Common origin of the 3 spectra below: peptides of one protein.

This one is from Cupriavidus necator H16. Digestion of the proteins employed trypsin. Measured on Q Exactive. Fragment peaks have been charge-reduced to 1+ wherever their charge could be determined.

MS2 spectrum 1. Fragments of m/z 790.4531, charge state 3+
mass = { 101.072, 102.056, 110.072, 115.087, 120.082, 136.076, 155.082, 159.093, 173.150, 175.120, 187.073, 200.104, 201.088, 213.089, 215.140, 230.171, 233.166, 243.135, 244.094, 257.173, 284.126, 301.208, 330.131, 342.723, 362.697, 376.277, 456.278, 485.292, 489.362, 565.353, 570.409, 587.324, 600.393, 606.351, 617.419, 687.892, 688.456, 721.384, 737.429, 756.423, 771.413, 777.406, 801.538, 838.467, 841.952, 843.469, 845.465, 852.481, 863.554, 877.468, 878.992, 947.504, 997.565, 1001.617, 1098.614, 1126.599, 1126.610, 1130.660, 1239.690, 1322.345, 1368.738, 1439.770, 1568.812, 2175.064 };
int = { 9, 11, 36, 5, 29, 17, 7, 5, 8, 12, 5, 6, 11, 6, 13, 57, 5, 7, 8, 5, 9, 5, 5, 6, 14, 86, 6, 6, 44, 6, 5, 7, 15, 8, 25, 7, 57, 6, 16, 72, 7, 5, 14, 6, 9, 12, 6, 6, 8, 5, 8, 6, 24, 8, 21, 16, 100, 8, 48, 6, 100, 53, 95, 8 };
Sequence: [TMT6plex]-SRPADIQELEAEIAQLK[TMT6plex] 99%
Peak labels:
101.072: imm. Q
102.056: imm. E
187.073: internal-AD
200.104: internal-AQ
201.088: internal-EA
215.140: internal-EL-28
230.171: whole tag
243.135: internal-EL
284.126: internal-PAD
330.131: internal-EAE
376.277: y_1
456.278: b_2-17
489.362: y_2
600.393: y_3-17
617.419: y_3
688.456: y_4
756.423: b_5
801.538: y_5
852.481: b_6-17
997.565: b_7
1001.617: y_7
1098.614: a_8
1126.610: b_8
1130.660: y_8
1239.690: b_9
1368.738: b_10
1439.770: b_11
1568.812: b_12

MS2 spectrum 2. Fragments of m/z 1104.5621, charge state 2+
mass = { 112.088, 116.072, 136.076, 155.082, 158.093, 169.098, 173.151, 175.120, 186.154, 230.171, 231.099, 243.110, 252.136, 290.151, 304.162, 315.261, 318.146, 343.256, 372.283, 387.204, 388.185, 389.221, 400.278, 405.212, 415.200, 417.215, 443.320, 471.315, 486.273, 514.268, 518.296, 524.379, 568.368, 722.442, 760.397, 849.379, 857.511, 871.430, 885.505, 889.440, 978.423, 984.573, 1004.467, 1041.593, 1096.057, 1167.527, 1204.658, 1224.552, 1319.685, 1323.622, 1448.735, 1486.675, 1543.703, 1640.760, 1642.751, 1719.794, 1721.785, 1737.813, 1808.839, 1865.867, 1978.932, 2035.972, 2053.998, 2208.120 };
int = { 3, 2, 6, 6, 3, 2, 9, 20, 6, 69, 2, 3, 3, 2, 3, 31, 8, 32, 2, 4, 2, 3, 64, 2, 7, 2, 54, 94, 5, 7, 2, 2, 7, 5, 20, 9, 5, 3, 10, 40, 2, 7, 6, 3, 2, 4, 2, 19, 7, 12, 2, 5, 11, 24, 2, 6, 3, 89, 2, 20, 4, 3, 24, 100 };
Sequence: [TMT6plex]-IGAPPGYVGYDEGGQLTER 99%
Peak labels:
112.088: imm. R-17
136.076: imm. Y
155.082: internal-PG
158.093: y_1-17
169.098: internal-AP
175.120: y_1
230.171: whole tag
231.099: internal-TE
243.110: internal-GGQ
252.136: internal-PPG
304.162: y_2
315.261: a_1
318.146: internal-PGY
343.256: b_1
372.283: a_2
387.204: y_3-18
388.185: y_3-17
400.278: b_2
405.212: y_3
415.200: internal-PPGY
417.215: internal-PGYV
443.320: a_3
471.315: b_3
514.268: internal-PPGYV
518.296: y_4
568.368: b_4
722.442: b_6
760.397: y_7
857.511: a_7
871.430: y_8-18
885.505: b_7
889.440: y_8
984.573: b_8
1004.467: y_9
1041.593: b_9
1096.057: p-17^2
1167.527: y_10
1204.658: b_10
1224.552: y_11
1319.685: b_11
1323.622: y_12
1448.735: b_12
1486.675: y_13
1543.703: y_14
1640.760: y_15
1719.794: y_16-18
1737.813: y_16
1808.839: y_17
1865.867: y_18
2208.120: p

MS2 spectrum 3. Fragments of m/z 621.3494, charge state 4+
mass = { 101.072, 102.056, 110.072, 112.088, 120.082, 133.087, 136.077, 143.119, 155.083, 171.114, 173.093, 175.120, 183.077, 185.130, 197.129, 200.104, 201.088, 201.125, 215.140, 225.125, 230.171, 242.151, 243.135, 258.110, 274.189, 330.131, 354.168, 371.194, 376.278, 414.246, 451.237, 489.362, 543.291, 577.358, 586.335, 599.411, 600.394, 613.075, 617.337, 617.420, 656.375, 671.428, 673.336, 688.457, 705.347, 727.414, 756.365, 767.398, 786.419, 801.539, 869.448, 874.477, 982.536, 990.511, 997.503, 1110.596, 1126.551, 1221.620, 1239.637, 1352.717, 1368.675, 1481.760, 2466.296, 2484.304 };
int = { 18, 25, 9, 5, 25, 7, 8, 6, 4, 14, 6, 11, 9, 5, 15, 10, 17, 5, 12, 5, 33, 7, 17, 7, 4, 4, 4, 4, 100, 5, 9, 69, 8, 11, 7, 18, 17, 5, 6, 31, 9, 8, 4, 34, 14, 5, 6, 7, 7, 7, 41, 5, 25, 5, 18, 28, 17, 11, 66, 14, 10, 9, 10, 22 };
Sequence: IGATSRPADIQELEAEIAQLK[TMT6plex] 99%
Peak labels:
101.072: imm. Q
102.056: imm. E
112.088: imm. R-17
143.119: a_2
155.083: internal-AT-18
171.114: b_2
173.093: internal-AT
183.077: internal-EA-18
185.130: internal-IA
200.104: internal-AQ
201.088: internal-EA
215.140: internal-EL-28
225.125: internal-EL-18
230.171: whole tag
242.151: b_3
243.135: internal-EL
258.110: internal-QE
330.131: internal-EAE
371.194: internal-IQE
376.278: y_1
489.362: y_2
586.335: b_6
599.411: y_3-18
600.394: y_3-17
617.420: y_3
671.428: y_4-17
688.457: y_4
801.539: y_5
869.448: b_9
982.536: b_10
997.503: b_19^2
1110.596: b_11
1221.620: b_12-18
1239.637: b_12
1352.717: b_13
1481.760: b_14

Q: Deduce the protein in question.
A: ATP-dependent Clp protease ATP-binding subunit (clpC2, Q0K1F3).

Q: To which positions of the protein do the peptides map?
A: IGATSRPADIQELEAEIAQLK (491-511), SRPADIQELEAEIAQLK (495-511), IGAPPGYVGYDEGGQLTER (674-692).

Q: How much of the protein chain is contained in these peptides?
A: Of 924 residues, they cover 40 (4%).